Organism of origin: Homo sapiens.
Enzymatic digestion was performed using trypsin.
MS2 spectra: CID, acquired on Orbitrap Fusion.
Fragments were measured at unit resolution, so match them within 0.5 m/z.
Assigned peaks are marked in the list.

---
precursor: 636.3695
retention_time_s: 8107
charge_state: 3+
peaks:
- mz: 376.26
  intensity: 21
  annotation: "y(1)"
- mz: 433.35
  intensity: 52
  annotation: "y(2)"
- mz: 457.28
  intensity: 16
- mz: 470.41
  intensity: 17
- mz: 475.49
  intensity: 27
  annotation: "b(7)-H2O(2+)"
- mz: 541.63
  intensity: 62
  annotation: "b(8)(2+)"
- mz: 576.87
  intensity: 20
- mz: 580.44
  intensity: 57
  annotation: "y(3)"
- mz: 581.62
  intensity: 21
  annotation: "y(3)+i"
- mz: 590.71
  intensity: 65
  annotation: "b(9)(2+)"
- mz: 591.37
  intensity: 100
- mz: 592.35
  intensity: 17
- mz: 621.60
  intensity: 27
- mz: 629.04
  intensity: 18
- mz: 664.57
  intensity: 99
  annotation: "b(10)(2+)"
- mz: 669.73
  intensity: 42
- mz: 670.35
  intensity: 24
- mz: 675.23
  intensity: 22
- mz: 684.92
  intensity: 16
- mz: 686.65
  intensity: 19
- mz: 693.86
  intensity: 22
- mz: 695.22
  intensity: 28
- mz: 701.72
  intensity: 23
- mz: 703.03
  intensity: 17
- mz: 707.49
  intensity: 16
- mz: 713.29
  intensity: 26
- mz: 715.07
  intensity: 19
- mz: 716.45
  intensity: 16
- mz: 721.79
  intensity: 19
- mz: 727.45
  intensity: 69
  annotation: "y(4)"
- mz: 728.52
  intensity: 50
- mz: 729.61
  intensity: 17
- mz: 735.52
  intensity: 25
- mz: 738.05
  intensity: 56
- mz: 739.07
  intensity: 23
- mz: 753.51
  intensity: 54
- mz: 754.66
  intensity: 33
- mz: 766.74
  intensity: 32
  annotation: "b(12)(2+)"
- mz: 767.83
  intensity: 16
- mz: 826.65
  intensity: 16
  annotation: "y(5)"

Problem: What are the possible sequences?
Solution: [TMT6plex]-FGPHVSLNVFFGK[TMT6plex]
Probability: 99%
Competing matches: none found